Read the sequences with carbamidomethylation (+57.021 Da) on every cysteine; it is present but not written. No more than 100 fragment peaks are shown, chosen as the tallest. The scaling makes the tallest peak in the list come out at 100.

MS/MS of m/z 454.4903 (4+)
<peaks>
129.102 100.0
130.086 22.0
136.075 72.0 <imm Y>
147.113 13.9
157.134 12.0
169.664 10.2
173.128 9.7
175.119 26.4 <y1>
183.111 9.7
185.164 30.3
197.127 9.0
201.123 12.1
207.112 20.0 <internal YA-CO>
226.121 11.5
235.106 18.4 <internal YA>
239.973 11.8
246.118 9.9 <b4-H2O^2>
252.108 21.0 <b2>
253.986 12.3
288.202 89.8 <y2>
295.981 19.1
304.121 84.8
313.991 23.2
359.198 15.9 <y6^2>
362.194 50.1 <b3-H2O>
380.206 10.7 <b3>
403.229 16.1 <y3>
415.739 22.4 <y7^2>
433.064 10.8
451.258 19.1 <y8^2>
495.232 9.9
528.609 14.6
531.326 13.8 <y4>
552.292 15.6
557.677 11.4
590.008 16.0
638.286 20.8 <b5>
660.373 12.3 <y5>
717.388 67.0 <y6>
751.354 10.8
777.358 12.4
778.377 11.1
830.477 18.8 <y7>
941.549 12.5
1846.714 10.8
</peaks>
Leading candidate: HNKEEIYAIGEKDLR (almost certain)
PTMs: none
Chemical formula: C79H127N23O26
Monoisotopic mass: 1813.9323 Da
Error: -0.1 ppm
Share of listed intensity explained: 50%
Cleavages seen: 11 of 14
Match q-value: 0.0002
Order not fixed by the main ion series: H1-N2, I6-Y7

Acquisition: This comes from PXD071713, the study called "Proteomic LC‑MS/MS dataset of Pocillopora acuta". Organism: Pocillopora acuta. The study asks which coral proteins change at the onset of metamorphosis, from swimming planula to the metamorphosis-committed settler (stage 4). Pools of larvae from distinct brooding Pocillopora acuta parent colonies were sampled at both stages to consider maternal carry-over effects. The sample was digested using trypsin. These are HCD spectra acquired on Q Exactive HF.